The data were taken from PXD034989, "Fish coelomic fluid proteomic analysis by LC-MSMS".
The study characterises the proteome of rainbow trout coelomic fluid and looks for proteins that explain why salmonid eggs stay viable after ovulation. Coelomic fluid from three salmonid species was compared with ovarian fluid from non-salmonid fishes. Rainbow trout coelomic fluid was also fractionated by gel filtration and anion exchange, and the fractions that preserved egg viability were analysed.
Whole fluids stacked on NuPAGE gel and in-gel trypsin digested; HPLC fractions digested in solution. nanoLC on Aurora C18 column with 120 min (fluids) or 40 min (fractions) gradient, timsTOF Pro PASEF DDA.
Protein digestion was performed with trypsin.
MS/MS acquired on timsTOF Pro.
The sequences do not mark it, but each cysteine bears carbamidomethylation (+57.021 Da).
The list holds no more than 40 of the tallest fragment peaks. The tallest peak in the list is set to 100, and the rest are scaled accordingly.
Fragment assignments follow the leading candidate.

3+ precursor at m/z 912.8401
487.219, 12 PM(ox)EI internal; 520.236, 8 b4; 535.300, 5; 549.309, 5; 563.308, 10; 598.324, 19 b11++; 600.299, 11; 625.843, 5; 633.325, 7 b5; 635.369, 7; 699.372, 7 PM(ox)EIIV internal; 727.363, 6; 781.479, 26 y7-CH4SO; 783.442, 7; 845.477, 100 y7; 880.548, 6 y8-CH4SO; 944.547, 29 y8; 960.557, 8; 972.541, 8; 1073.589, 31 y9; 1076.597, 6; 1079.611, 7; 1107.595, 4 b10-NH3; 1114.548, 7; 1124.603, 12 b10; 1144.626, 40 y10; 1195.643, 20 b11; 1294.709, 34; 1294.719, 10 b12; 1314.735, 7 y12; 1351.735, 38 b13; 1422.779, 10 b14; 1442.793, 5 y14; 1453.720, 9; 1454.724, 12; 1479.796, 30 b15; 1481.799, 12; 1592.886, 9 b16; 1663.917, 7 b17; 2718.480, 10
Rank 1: DQYILLAHAVAVGAGIAEVPM(ox)EIIVK
Certainty: probable, 90%
Alternatives: none
Chemical formula: C125H206N30O36S
Calculated mass: 2735.4932 Da
Matched intensity: 72%
Backbone bonds with an ion: 12 of 25
Stretches of unproven order: D1-I4, L6-V10, P20-K26